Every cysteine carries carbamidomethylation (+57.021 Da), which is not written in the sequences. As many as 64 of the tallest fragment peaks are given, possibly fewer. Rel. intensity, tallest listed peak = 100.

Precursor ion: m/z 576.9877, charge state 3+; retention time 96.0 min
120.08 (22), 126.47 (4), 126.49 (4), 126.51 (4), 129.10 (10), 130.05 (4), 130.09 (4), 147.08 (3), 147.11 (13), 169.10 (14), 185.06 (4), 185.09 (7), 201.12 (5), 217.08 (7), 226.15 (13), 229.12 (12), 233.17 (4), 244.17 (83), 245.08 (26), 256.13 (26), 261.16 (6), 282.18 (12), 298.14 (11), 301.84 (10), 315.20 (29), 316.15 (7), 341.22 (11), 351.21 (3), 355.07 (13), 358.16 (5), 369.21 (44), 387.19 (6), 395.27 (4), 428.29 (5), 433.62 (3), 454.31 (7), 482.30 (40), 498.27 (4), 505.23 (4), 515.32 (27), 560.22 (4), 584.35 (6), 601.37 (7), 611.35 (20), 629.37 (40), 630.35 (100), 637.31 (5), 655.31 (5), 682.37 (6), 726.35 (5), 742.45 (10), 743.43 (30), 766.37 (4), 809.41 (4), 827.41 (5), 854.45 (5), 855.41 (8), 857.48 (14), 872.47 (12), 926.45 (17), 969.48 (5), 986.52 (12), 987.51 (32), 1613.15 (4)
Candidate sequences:
1) SPAIIFIDEIDSIAPK [high]
Modifications: none | Chemical formula: C80H129N17O25 | Theoretical neutral mass: 1727.9346 Da | Explained intensity: 82% | Protein's organism: Sordaria macrospora | Neutral mass: 1727.941 Da | Order not fixed by the main ion series: S1-P2
Fragment ions: y1 at 147.11, y2 at 244.17, y3 at 315.20, y4 at 428.29, y5 at 515.32, y6 at 630.35, y7 at 743.43, y8 at 872.47, y9 at 987.51, b2 at 185.09, b3 at 256.13, b4 at 369.21, b5 at 482.30, b6 at 629.37, b7 at 742.45, b8 at 857.48, b9 at 986.52, y1-H2O at 129.10, y1-NH3 at 130.09, y2-H2O at 226.15, b4-H2O at 351.21, b6-H2O at 611.35, a4 at 341.22, a5 at 454.31, a6 at 601.37, internal-PA at 169.10, internal-SI at 201.12, internal-DE-CO at 217.08, internal-ID at 229.12, internal-IF-CO at 233.17, internal-DE at 245.08, internal-IF at 261.16, internal-PAI at 282.18, internal-IDS-H2O at 298.14, internal-IDS at 316.15, internal-IDE at 358.16, internal-DSIA at 387.19, internal-PAII at 395.27, internal-FIDE at 505.23

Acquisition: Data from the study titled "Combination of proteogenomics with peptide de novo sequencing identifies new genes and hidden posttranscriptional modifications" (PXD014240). organism=Sordaria macrospora. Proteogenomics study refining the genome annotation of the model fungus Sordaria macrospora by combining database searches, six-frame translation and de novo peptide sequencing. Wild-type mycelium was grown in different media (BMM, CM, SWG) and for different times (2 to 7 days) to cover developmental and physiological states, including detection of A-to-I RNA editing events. Digestion of the proteins employed trypsin.